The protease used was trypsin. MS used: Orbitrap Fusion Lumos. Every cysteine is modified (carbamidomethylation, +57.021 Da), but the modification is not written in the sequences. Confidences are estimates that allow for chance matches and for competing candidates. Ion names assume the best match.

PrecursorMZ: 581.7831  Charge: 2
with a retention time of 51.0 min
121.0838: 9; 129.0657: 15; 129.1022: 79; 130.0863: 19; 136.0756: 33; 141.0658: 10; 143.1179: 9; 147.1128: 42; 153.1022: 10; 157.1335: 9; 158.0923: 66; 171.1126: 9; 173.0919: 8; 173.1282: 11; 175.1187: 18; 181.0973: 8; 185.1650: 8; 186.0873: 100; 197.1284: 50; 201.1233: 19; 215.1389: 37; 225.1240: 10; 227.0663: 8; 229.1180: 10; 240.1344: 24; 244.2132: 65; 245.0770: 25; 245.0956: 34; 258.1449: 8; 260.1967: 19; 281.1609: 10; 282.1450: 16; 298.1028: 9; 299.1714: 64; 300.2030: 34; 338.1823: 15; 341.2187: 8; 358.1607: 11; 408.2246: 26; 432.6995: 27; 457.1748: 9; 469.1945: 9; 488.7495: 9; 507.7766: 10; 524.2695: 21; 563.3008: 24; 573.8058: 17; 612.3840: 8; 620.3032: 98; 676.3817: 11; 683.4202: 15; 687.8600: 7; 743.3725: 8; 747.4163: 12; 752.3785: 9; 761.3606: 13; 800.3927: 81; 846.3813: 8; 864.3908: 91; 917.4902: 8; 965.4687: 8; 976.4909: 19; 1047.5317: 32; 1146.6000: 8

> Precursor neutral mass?
Applying (m/z − 1.00728) × 2 yields 1161.552 Da.

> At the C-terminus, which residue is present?
The residue is lysine (K).

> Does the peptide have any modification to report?
Affirmative: oxidation on M5.

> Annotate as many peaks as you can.
147.11 = y1 +K; 408.22 = y4 +FGG; 620.30 = y6 +PD; 864.39 = y8 +PM[Oxidation]; 432.70 = y8²⁺; 186.09 = b2 +NA; 299.17 = b3 +I; 129.10 = y1-H2O; 130.09 = y1-NH3; 800.39 = y8-CH4SO; 846.38 = y8-H2O; 281.16 = b3-H2O; 282.15 = b3-NH3; 158.09 = a2; 457.17 = internal PM[Oxidation]PD

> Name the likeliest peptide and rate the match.
NAIPM[Oxidation]PDFGGK (prob. 99%)

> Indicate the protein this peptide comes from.
Phosphoglucomutase (PGM, O15820), residues 249 to 259.

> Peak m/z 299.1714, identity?
What appears at m/z 299.1714 is b3, namely the first 3 residues (NAI), charge 1+.